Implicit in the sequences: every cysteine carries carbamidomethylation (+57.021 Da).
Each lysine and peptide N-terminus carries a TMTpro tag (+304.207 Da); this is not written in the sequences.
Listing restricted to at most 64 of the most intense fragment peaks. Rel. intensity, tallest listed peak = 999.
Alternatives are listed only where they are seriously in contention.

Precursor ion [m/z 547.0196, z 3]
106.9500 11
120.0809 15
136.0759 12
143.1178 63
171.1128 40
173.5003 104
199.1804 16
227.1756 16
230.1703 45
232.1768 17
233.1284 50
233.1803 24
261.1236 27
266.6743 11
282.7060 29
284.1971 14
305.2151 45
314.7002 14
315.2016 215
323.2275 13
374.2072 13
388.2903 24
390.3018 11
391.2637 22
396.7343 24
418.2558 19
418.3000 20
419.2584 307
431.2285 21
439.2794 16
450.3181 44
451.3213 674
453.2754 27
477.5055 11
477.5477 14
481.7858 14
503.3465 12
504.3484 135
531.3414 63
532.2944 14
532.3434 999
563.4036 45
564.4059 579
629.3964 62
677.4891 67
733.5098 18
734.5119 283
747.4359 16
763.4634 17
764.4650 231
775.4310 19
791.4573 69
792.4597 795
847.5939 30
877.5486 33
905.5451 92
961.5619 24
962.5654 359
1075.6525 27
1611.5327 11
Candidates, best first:
1) M(+15.99)LNLLGILK | 98%
PTMs: oxidation on M1
Elemental formula: C63[13C]14H137N13[15N]4O18S
Precursor mass error: -1.8 ppm
Bonds covered: 5 of 8
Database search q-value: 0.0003
Observed mass: 1638.037 Da
Residues the ladder does not order: M1-L4
Identified fragments: b4 at 792.4597, y1 at 451.3213, y2 at 564.4059, b6 at 962.5654, y4 at 734.5119, a4 at 764.4650, b5 at 905.5451, y3 at 677.4891, LG-28 internal at 143.1178, cleaved tag at 305.2151, LG internal at 171.1128, a5 at 877.5486, y5 at 847.5939, y2(2+) at 282.7060, b7 at 1075.6525, b4-17 at 775.4310, LL internal at 227.1756, LL-28 internal at 199.1804, LLG internal at 284.1971

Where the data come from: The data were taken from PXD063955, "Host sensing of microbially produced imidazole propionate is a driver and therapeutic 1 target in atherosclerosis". Species of origin: Mus musculus. Proteins were proteolysed with trypsin. Instrument = Orbitrap Fusion; fragmentation = HCD.